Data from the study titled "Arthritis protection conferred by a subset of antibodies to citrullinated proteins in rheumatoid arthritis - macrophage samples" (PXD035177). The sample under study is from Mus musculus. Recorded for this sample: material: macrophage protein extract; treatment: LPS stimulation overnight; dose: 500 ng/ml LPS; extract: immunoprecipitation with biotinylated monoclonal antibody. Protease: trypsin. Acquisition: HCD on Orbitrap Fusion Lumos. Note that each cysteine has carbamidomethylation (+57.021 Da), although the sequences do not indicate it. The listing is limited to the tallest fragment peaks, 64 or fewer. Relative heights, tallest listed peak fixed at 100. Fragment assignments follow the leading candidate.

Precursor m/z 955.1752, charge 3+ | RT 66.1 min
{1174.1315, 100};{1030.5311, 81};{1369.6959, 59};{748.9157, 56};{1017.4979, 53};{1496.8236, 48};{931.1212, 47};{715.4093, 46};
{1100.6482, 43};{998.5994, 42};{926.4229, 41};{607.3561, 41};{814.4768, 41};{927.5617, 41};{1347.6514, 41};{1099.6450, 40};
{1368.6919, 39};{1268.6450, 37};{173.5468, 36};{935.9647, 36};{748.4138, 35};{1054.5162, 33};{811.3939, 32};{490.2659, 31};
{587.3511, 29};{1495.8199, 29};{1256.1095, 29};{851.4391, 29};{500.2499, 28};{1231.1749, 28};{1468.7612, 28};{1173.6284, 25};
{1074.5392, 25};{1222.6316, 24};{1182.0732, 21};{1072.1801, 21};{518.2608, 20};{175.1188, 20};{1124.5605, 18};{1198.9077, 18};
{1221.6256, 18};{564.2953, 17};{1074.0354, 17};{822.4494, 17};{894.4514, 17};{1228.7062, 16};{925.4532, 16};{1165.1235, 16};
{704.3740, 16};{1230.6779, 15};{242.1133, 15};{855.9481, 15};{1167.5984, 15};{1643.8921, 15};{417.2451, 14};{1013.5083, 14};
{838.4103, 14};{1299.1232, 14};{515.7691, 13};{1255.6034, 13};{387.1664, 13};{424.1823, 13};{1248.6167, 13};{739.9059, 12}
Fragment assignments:
* 175.1188 = y1+
* 242.1133 = b3+
* 387.1664 = b4-H2O+
* 417.2451 = y3+
* 490.2659 = a5+
* 500.2499 = b5-H2O+
* 518.2608 = b5+
* 587.3511 = y5+
* 715.4093 = y6+
* 739.9059 = y14-NH3++
* 748.4138 = y14++
* 748.9157 = y14++ isotope
* 814.4768 = y7+
* 927.5617 = y8+
* 998.5994 = y9+
* 1099.6450 = y10+
* 1100.6482 = y10+ isotope
* 1165.1235 = y22-NH3++
* 1167.5984 = b23++
* 1173.6284 = y22++
* 1221.6256 = b12+
* 1222.6316 = b12+ isotope
* 1368.6919 = b13+
* 1369.6959 = b13+ isotope
* 1495.8199 = y14+
* 1496.8236 = y14+ isotope
Top hit: GPSYLPGEHLGIFPGNQTALVQGILER (99%)
Modified residues: none
Backbone bonds with an ion: 13 of 26
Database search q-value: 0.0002
Organism: Mus musculus
Measured neutral mass: 2862.504 Da
Stretches of unproven order: G1-S3, Y4-L5, P6-I12, P14-Q17, L25-E26